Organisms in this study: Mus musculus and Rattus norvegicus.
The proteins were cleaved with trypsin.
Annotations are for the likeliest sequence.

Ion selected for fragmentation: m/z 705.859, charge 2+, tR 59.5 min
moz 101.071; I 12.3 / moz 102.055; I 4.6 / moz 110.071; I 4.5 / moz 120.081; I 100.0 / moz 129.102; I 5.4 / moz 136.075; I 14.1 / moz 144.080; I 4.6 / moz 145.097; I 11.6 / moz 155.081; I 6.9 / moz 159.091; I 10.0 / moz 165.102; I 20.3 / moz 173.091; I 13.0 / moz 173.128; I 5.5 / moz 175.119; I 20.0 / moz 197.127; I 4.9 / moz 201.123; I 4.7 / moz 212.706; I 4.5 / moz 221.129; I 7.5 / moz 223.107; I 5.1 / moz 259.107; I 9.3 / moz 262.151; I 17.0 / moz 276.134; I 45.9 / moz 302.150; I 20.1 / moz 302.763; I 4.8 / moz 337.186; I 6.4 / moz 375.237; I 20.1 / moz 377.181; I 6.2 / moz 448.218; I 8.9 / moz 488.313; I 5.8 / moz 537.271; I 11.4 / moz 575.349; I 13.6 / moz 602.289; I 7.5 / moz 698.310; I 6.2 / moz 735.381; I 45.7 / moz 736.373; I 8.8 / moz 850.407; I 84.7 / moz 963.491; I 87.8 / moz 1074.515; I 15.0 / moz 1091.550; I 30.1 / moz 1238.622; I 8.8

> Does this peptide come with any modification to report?
Yes, this peptide carries carbamidomethylation on C7.

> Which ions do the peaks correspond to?
| m/z | ion |
|---|---|
| 175.119 | y_1 |
| 262.151 | y_2 |
| 375.237 | y_3 |
| 488.313 | y_4 |
| 575.349 | y_5 |
| 735.381 | y_6 |
| 850.407 | y_7 |
| 963.491 | y_8 |
| 1091.550 | y_9 |
| 1238.622 | y_10 |
| 173.091 | b_2 |
| 448.218 | b_4 |
| 1074.515 | y_9-NH3 |
| 537.271 | y_9-H2O^2+ |
| 155.081 | b_2-H2O |
| 302.150 | b_3-H2O |
| 145.097 | a_2 |
| 173.128 | int SI-CO |
| 201.123 | int SI |
| 276.134 | int FQ |
| 377.181 | int TFQ |
| 101.071 | imm Q |
| 120.081 | imm F |

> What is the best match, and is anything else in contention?
ATFQLDC[+57.0215]SILSR, probability 0.99

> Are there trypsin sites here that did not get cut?
No missed cleavages.

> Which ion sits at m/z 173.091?
mz=173.091; ion=b_2; description=the first 2 residues (AT), charge 1+

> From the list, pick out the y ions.
y1, y2, y3, y4, y5, y6, y7, y8, y9 and y10.

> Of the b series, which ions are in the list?
b2 and b4.